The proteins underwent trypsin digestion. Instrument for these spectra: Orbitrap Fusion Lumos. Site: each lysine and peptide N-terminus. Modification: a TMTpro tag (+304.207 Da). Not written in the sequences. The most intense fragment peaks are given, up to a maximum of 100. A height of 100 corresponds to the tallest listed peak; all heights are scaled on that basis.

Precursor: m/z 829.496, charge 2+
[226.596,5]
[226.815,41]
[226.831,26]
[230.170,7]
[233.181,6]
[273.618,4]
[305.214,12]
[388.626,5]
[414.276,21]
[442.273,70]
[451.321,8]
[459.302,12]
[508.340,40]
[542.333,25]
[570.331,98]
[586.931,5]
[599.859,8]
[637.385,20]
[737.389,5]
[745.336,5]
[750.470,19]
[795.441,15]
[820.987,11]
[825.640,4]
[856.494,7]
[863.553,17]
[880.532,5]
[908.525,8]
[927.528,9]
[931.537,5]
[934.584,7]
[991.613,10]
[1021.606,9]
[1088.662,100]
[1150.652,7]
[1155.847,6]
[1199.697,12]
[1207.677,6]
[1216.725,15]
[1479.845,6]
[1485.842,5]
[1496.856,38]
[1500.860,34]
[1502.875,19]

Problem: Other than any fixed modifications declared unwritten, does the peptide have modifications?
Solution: None to report.

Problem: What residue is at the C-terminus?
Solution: Lysine, symbol K.

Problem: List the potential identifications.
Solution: HQPGALLEGK, secure, 99%

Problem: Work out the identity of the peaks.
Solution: 451.321 is y1, 508.340 is y2, 637.385 is y3, 750.470 is y4, 863.553 is y5, 934.584 is y6, 991.613 is y7, 1088.662 is y8, 1216.725 is y9, 442.273 is b1, 570.331 is b2, 795.441 is b5, 908.525 is b6, 1021.606 is b7, 1150.652 is b8, 1207.677 is b9, 1199.697 is y9-17, 599.859 is y9-18(2+), 414.276 is a1, 542.333 is a2, 880.532 is a6, 820.987 is precursor-17(2+), 305.214 is intact tag

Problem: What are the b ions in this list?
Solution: b1, b2, b5, b6, b7, b8 and b9.

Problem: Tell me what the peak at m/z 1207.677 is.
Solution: Identity of m/z 1207.677: b9 - the first 9 residues (HQPGALLEG), charge 1+.

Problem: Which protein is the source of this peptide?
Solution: 30S ribosomal protein S1 (rpsA, Q6MNP5), residues 203 to 212.

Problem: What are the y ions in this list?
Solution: y1, y2, y3, y4, y5, y6, y7, y8 and y9.